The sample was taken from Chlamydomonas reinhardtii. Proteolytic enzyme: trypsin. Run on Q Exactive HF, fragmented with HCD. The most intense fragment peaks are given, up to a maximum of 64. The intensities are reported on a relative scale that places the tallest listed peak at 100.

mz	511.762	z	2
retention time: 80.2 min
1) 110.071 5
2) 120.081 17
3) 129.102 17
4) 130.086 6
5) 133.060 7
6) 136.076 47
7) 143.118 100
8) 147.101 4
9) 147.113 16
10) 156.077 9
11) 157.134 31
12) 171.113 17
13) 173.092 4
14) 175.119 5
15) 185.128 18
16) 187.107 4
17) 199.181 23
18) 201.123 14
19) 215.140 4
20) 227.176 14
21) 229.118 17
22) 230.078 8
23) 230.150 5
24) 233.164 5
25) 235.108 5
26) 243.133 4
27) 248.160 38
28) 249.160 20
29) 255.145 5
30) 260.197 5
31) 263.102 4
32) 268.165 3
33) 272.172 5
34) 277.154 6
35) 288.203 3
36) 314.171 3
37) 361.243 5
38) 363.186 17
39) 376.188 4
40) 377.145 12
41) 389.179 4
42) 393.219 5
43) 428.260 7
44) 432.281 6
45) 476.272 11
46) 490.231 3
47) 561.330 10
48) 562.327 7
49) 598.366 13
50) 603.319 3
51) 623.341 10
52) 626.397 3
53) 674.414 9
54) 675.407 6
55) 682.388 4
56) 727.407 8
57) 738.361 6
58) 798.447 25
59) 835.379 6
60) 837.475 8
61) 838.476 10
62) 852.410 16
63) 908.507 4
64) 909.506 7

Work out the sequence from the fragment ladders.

Precursor record: m/z 511.762 | charge 2+ | neutral mass 1021.509 Da.

y ladder from the C-terminus, baseline water + proton = 19.018:
y1 147.113: +128.095 = K
y2 248.160: +101.047 = T
y3 363.186: +115.026 = D
y4 476.272: +113.086 = L/I
y5 623.341: +147.069 = F
y6 738.361: +115.020 = D
y7 852.410: +114.049 = N
Last y -> MH+ (whole peptide): 170.11 = tentatively A + V, or G + L/I, order unknown

Result: (170.11 Da)NDFLDTK, incomplete where a mass is shown. L is written for L/I.

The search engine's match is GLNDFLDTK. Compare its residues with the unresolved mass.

Gap 170.11 -> GL (170.106)
Calculated mass 1021.508 Da; observed 1021.509 Da.

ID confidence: 99%
Fragment matches: {"immonium F": 120.081, "y1-H2O": 129.102, "y1-NH3": 130.086, "a2": 143.118, "y1": 147.113, "b2": 171.113, "y2-H2O": 230.150, "y2": 248.160, "y3": 363.186, "internal-DFL": 376.188, "internal-NDF": 377.145, "y4": 476.272, "internal-LNDF": 490.231, "y5": 623.341, "y6": 738.361, "y7-NH3": 835.379, "y7": 852.410}
Probable second peptide in the scan: LAYLEATLK (2+), giving b2 185.128, y2 260.197, y3 361.243, y4 432.281, y7 837.475, y8 908.507